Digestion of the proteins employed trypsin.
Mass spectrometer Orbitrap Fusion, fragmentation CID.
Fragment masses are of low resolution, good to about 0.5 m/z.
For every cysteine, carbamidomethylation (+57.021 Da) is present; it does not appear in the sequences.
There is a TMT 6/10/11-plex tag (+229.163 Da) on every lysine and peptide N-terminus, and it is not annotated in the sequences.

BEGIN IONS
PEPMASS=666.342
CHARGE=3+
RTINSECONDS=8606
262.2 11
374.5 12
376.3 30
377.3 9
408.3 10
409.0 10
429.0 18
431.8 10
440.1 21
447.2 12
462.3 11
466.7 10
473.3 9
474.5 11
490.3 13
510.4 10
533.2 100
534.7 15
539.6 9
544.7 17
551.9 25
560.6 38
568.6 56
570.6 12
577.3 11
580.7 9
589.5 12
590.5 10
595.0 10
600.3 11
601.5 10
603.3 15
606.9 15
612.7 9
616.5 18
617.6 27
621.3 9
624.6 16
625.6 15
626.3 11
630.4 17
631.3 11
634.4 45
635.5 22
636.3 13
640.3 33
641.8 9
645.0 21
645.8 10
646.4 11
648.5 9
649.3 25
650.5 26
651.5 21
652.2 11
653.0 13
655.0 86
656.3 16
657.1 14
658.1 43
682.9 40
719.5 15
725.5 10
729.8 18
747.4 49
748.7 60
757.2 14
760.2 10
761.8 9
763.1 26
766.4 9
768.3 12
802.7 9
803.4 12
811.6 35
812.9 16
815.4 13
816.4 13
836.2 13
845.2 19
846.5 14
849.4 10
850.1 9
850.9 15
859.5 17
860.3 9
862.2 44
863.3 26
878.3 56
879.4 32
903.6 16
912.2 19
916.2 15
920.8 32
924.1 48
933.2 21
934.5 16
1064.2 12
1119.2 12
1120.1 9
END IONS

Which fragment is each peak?
262.2 y2, 431.8 y8(2+), 462.3 y4, 560.6 y10(2+), 568.6 b7(2+), 577.3 y5, 634.4 y6 or b3, 747.4 b4, 811.6 b12(2+), 862.2 y8, 863.3 y8 13C, 878.3 b5, 879.4 b5 13C, 912.2 b14(2+)

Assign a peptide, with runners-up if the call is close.
- IYQIMWANNGDSISR - almost certain

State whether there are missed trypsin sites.
No site was missed.

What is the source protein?
Phosphatidylinositide phosphatase SAC2 (INPP5F, Q9Y2H2), residues 500 to 514.

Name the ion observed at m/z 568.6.
m/z 568.6 is due to b7(2+), that is, the first 7 residues (IYQIMWA), charge 2+.